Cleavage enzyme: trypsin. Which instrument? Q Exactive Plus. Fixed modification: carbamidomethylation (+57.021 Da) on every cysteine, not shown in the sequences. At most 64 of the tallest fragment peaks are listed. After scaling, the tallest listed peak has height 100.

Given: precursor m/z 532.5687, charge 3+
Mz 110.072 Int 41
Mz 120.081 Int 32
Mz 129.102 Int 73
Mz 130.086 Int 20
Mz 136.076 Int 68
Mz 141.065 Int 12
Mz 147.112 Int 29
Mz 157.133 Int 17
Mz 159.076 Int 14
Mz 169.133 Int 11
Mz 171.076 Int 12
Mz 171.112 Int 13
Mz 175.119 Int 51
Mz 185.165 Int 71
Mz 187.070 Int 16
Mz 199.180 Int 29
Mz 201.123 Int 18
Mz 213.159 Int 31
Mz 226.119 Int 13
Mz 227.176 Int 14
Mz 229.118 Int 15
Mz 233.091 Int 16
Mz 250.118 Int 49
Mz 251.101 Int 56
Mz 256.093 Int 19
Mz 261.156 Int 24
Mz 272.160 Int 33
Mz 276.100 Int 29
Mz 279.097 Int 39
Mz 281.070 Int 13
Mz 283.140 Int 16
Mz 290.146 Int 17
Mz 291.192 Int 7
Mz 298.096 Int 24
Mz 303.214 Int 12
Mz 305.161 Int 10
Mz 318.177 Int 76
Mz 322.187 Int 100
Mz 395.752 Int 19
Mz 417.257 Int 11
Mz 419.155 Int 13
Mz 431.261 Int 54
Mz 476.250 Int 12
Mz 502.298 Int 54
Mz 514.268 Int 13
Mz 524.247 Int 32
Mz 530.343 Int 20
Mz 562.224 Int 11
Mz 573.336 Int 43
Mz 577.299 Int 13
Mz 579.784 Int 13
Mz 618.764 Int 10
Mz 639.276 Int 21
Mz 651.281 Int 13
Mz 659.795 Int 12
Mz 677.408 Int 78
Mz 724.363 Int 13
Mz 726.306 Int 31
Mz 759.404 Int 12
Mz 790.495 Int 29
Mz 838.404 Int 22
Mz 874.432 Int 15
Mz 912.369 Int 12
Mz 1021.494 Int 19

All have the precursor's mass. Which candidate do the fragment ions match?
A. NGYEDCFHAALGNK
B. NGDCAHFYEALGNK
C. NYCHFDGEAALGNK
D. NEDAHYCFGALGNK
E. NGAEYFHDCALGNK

Option C, NYCHFDGEAALGNK.

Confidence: 0.99
Ion assignments: 110.072: imm. H | 120.081: imm. F | 129.102: y1-H2O | 130.086: y1-NH3 | 136.076: imm. Y | 147.112: y1 | 250.118: a2 | 261.156: y2 | 279.097: b4-H2O²⁺ | 318.177: y3 | 419.155: b6²⁺ | 431.261: y4 | 502.298: y5 | 573.336: y6 | 579.784: y11²⁺ | 651.281: y12-NH3²⁺ | 659.795: y12²⁺ | 759.404: y8 | 874.432: y9 | 1021.494: y10